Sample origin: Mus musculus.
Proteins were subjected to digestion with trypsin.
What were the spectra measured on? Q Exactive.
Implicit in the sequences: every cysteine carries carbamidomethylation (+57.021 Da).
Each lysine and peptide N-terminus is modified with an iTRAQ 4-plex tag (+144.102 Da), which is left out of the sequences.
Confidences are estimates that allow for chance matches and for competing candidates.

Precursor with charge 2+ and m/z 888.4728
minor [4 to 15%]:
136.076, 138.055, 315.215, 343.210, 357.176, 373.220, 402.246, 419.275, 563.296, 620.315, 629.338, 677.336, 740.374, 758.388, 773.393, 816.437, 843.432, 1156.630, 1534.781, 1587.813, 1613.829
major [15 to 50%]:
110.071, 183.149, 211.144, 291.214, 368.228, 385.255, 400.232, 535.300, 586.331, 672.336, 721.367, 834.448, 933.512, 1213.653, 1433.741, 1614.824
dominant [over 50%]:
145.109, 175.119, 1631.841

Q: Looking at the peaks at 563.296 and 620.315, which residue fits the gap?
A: A residue mass of 57.021, that of glycine (G), matches the observed gap of 57.019.

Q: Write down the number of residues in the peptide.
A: 16 residues in total.

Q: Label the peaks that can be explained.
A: y1 +R (175.119), y3 +PI (385.255), y6 +GGS (586.331), y8 +QE (843.432), y11 +TLV (1156.630), y12 +G (1213.653), y14 +GY (1433.741), y15 +T (1534.781), b2 +PT (343.210), b3 +G (400.232), b4 +Y (563.296), b5 +G (620.315), b6 +T (721.367), b7 +L (834.448), b8 +V (933.512), y3-NH3 (368.228), b7-H2O (816.437), a2 (315.215), a4 (535.300), internal PI-CO (183.149), internal PI (211.144), internal VQE (357.176), imm(Y) (136.076), tag ion (145.109)

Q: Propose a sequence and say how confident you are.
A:
1. PTGYGTLVQEGGSPIR: high, 99%

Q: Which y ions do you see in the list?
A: y1, y3, y6, y8, y11, y12, y14 and y15.